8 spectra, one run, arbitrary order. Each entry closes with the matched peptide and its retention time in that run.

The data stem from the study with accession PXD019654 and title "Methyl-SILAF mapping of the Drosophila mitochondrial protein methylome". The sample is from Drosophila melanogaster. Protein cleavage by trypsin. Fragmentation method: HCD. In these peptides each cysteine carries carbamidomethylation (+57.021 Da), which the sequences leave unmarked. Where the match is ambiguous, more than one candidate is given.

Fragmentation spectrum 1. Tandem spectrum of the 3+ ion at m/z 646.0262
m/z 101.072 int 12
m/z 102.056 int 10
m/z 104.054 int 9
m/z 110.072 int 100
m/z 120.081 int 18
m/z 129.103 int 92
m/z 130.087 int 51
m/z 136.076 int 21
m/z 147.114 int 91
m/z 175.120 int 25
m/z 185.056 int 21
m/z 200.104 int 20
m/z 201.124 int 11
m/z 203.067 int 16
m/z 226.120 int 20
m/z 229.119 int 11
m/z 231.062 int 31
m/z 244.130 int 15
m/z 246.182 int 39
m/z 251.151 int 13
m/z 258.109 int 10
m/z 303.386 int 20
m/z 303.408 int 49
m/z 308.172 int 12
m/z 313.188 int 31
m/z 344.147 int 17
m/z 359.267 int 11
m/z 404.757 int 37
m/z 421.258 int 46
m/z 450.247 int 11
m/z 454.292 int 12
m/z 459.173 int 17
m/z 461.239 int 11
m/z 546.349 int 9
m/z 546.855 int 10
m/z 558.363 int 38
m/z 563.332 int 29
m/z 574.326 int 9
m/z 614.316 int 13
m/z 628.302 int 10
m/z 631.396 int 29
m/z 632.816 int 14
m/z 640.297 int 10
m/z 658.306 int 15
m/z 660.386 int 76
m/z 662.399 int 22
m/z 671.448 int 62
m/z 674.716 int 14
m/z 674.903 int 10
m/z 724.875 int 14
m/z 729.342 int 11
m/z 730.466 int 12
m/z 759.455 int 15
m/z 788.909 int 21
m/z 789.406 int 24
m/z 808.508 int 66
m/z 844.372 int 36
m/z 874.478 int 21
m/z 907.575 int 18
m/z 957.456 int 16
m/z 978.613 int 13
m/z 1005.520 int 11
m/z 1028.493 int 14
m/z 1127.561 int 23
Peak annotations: [(104.05, "immonium M"), (110.07, "immonium H"), (120.08, "immonium F"), (175.12, "y1"), (308.17, "b3"), (421.26, "b4"), (563.33, "y5"), (631.40, "b6"), (660.39, "y6"), (730.47, "b7"), (759.46, "y7"), (874.48, "y8"), (1005.52, "y9")]
Possible peptides:
- HGLIPLVNSMDVPGIFAR (prob. 0.98)
Apparently also in the isolation window: DDLDKAADLAVHLAQIVK (3+, m/z 645.69): y1 147.11, b2 231.06, y2 246.18, b3 344.15, y3 359.27, b4 459.17, y5 558.36, b6 658.31, y6 671.45, b7 729.34, y7 808.51, b8 844.37, y8 907.58, b9 957.46, y9 978.61, b10 1028.49, b11 1127.56
Eluted at 137.2 min

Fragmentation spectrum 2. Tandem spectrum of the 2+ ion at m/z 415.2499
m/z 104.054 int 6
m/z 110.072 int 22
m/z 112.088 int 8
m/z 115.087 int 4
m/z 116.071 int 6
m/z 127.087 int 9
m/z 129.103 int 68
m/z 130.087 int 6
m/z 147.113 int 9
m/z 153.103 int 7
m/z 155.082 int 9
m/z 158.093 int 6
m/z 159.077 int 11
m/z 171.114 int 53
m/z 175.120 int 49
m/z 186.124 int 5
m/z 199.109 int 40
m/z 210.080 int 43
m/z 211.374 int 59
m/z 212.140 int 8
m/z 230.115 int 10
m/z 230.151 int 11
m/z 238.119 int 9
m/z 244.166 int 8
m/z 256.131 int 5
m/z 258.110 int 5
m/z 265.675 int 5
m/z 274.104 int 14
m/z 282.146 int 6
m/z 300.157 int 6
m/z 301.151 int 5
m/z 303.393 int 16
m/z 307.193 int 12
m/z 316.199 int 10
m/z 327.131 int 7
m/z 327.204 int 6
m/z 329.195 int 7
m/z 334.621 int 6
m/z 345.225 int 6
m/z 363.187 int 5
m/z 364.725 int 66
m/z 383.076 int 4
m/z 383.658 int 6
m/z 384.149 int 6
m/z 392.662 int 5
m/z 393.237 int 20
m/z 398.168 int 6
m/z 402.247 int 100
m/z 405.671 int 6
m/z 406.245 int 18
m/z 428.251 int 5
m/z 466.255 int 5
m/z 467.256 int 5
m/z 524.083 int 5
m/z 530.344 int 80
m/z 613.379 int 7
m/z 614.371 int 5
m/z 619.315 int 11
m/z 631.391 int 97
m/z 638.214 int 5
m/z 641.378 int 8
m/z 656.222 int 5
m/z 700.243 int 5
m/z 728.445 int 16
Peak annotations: [(112.09, "immonium R-NH3"), (158.09, "y1-NH3"), (171.11, "a2"), (175.12, "y1"), (186.12, "int(KG)"), (199.11, "b2"), (212.14, "int(TK-H2O)"), (230.15, "int(TK)"), (265.68, "y5²⁺"), (282.15, "b3-H2O"), (300.16, "b3"), (307.19, "y6-H2O²⁺"), (316.20, "y6²⁺"), (327.20, "int(PTK)"), (345.23, "y3"), (364.73, "y7²⁺"), (402.25, "y4"), (406.25, "p-H2O²⁺"), (428.25, "b4"), (530.34, "y5"), (613.38, "y6-H2O"), (614.37, "y6-NH3"), (631.39, "y6"), (728.45, "y7")]
Possible peptides:
- TPTKGGIR (prob. 0.99)
Eluted at 33.4 min

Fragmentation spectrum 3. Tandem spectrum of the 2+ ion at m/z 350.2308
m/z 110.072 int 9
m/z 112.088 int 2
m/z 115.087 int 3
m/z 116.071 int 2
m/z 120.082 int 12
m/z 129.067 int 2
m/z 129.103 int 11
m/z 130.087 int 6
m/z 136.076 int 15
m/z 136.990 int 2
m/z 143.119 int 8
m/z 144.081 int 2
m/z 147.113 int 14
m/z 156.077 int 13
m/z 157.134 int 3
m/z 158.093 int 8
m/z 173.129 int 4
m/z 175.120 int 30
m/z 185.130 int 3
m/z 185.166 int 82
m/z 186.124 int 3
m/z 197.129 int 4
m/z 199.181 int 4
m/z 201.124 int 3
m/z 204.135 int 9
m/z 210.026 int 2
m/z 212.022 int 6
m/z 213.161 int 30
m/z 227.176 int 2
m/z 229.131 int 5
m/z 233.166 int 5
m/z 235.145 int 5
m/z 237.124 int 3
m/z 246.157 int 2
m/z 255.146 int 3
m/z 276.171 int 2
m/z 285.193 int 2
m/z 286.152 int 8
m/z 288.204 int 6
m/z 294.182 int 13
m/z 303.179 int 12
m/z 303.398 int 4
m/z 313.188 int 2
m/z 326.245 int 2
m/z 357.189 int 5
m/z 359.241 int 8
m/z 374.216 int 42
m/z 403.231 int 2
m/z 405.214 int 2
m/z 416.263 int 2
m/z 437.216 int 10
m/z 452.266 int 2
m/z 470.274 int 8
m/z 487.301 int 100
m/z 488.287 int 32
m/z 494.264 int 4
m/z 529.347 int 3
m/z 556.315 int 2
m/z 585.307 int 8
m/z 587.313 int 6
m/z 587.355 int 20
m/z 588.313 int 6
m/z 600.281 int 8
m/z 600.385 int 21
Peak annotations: [(112.09, "immonium R-NH3"), (129.07, "int(AG)"), (157.13, "int(LA-CO)"), (158.09, "y1-NH3"), (175.12, "y1"), (185.13, "int(LA)"), (185.17, "a2"), (199.18, "int(LL-CO)"), (213.16, "b2"), (227.18, "int(LL)"), (229.13, "y2-NH3"), (246.16, "y2"), (286.15, "y3-NH3"), (303.18, "y3"), (313.19, "int(LAGA)"), (326.25, "b3"), (357.19, "y4-NH3"), (374.22, "y4"), (470.27, "y5-NH3"), (487.30, "y5"), (600.39, "y6")]
Possible peptides:
- VLLAGAR (prob. 0.99)
Eluted at 60.8 min

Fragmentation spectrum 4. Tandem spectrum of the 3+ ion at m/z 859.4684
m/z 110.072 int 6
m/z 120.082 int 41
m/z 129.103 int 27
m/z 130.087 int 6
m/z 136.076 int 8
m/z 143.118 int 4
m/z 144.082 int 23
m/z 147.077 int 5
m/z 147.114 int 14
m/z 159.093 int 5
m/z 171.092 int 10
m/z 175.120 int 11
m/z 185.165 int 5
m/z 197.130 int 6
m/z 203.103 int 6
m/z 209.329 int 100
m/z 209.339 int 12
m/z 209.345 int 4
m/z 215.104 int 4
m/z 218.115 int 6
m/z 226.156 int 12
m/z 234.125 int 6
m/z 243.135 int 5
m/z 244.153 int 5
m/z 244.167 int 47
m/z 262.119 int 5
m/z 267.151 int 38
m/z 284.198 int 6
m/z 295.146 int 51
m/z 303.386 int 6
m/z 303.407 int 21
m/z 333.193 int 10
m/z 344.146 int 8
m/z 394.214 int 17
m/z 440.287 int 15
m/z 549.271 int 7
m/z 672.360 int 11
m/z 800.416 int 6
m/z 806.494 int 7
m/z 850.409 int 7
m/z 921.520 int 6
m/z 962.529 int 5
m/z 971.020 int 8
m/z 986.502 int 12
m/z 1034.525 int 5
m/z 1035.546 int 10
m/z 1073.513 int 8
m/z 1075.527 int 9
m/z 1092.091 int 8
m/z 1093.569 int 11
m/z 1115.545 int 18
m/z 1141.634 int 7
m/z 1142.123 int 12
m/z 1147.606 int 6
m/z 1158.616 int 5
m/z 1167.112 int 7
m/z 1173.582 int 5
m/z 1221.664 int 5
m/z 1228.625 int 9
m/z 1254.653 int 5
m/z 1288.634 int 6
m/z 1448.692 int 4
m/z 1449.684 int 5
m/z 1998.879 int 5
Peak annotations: [(110.07, "immonium H"), (120.08, "immonium F"), (129.10, "y1-H2O"), (130.09, "y1-NH3"), (136.08, "immonium Y"), (147.11, "y1"), (197.13, "int(PV)"), (226.16, "y2-H2O"), (243.14, "int(LE)"), (244.17, "y2"), (267.15, "a2"), (295.15, "b2"), (394.21, "b3"), (440.29, "y4"), (806.49, "y7"), (921.52, "y8"), (971.02, "y17²⁺"), (1035.55, "y18²⁺"), (1092.09, "y19²⁺"), (1093.57, "y10"), (1141.63, "y20²⁺"), (1158.62, "b20-NH3²⁺"), (1167.11, "b20²⁺"), (1221.66, "y11")]
Possible peptides:
- FFVLESLKDLYKGDDHTKPVPK (prob. 0.99)
Eluted at 121.6 min

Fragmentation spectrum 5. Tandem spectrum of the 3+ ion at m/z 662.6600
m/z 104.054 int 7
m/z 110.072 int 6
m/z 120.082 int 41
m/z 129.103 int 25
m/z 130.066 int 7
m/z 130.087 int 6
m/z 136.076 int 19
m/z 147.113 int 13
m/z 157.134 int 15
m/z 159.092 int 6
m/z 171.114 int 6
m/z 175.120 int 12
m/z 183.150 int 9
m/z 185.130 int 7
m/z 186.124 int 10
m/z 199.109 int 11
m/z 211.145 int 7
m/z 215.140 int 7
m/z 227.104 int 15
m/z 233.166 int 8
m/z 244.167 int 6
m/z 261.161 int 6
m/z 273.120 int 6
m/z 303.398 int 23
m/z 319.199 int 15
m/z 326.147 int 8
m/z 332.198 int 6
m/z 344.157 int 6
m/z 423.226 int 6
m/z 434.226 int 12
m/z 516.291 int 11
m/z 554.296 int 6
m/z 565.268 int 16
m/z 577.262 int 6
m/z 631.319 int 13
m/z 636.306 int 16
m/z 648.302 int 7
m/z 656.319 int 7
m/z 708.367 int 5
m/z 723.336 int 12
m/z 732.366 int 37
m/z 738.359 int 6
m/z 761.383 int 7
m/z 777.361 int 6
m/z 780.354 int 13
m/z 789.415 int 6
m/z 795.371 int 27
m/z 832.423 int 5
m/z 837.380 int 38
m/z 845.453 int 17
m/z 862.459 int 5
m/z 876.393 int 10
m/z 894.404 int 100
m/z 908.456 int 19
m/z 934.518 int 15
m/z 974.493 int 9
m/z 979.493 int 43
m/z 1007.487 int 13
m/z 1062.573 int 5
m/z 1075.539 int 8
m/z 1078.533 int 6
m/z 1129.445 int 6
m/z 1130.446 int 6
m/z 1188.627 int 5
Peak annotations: [(104.05, "immonium M"), (120.08, "immonium F"), (129.10, "y1-H2O"), (130.09, "y1-NH3"), (147.11, "y1"), (157.13, "int(LA-CO)"), (171.11, "int(IG)"), (185.13, "int(LA)"), (186.12, "b2"), (233.17, "int(FL-CO)"), (261.16, "int(FL)"), (273.12, "int(GGSA)"), (319.20, "y3"), (332.20, "int(AFL)"), (434.23, "y4"), (565.27, "y5"), (577.26, "b5"), (636.31, "y6"), (648.30, "b6"), (723.34, "y7"), (777.36, "b7-H2O"), (780.35, "y8"), (795.37, "b7"), (837.38, "y9"), (876.39, "y10-H2O"), (894.40, "y10"), (908.46, "b8"), (979.49, "b9"), (1007.49, "y11"), (1078.53, "y12")]
Possible peptides:
- GKEFDAFLAIGGGSAMDTAK (prob. 0.99)
Eluted at 119.5 min

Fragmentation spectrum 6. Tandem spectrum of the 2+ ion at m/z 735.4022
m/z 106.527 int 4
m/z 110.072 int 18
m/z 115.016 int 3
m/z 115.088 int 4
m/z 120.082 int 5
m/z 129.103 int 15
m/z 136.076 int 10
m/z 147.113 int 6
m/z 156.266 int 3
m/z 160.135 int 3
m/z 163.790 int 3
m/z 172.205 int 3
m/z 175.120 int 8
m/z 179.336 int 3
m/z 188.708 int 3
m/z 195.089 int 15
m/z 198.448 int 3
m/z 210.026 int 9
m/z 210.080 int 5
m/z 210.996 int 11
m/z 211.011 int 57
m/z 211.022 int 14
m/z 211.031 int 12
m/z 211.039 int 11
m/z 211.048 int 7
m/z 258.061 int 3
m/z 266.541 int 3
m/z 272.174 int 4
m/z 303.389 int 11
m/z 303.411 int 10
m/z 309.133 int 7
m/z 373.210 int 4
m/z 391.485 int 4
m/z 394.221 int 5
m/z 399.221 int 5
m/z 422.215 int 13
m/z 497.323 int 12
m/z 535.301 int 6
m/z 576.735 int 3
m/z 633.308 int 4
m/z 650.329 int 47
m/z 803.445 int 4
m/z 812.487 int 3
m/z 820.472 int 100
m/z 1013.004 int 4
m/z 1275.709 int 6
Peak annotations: [(110.07, "immonium H"), (175.12, "y1"), (195.09, "b2"), (272.17, "y2"), (309.13, "b3"), (394.22, "a4"), (422.22, "b4"), (497.32, "y4"), (535.30, "b5"), (633.31, "b6-NH3"), (650.33, "b6"), (803.45, "y7-NH3"), (820.47, "y7"), (1275.71, "y11")]
Possible peptides:
- HGNLIDPPEPKPR (prob. 0.99)
Eluted at 63.9 min

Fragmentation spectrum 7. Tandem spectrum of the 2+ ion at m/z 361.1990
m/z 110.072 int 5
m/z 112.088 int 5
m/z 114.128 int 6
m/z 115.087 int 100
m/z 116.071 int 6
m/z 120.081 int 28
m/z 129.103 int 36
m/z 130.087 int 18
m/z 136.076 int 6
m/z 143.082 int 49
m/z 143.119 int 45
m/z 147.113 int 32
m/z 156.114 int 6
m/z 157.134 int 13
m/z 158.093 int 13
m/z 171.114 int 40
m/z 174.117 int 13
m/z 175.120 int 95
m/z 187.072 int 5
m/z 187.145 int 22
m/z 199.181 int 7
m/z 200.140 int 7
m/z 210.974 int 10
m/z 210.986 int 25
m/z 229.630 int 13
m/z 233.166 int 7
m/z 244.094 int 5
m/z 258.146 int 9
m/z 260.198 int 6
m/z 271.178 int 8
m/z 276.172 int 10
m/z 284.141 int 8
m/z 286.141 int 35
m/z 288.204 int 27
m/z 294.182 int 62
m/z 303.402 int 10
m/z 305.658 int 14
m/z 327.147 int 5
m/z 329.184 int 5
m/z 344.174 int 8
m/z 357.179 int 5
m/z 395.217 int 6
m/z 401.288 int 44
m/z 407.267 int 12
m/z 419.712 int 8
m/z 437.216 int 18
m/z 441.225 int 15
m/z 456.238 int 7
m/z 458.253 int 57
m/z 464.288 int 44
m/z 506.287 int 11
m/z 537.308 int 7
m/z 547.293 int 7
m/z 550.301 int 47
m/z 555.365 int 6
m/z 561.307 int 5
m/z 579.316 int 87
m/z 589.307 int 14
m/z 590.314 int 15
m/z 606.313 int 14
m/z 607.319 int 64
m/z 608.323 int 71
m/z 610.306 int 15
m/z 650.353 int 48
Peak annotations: [(115.09, "a2"), (120.08, "immonium F"), (129.10, "y1-H2O"), (130.09, "y1-NH3"), (143.08, "b2"), (147.11, "y1"), (244.09, "int(ADG)"), (276.17, "y2-H2O"), (286.14, "int(DGL)"), (294.18, "y2"), (357.18, "int(ADGL)"), (407.27, "y3"), (464.29, "y4"), (561.31, "y5-H2O"), (579.32, "y5"), (650.35, "y6")]
Possible peptides:
- AADGLFK (prob. 0.99)
Eluted at 71.4 min

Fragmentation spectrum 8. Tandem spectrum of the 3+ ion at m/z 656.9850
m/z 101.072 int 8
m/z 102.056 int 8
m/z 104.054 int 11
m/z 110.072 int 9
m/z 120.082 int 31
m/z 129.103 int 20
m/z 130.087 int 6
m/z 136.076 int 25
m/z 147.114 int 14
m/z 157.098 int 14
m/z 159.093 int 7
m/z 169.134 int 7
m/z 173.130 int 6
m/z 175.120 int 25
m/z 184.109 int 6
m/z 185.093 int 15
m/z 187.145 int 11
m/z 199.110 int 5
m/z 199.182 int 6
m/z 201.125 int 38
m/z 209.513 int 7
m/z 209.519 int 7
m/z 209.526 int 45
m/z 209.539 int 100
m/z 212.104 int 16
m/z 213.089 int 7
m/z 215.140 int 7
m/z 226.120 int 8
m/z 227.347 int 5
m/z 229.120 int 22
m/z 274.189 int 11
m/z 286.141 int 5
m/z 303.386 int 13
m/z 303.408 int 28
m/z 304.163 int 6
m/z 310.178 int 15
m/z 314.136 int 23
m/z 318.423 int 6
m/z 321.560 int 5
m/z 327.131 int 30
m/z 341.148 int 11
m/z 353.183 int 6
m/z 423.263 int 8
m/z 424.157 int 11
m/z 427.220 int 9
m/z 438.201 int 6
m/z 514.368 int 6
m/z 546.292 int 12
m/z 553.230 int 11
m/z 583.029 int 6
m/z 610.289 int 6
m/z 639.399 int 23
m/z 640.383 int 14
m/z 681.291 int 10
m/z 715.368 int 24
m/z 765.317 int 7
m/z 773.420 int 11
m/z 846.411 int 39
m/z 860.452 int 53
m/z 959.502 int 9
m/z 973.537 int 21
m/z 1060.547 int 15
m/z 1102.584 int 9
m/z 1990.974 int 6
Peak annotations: [(101.07, "immonium Q"), (102.06, "immonium E"), (104.05, "immonium M"), (129.10, "y1-H2O"), (130.09, "y1-NH3"), (136.08, "immonium Y"), (147.11, "y1"), (201.13, "a2"), (229.12, "b2"), (310.18, "y2"), (327.13, "int(PND)"), (341.15, "int(EPN)"), (423.26, "y3"), (424.16, "int(MYE)"), (553.23, "int(PNDPE)"), (681.29, "int(PNDPEQ)"), (715.37, "y5"), (846.41, "y6"), (959.50, "y7"), (1060.55, "y8")]
Possible peptides:
- VEPNDPEQTIMYELYK (prob. 0.99)
Eluted at 129.2 min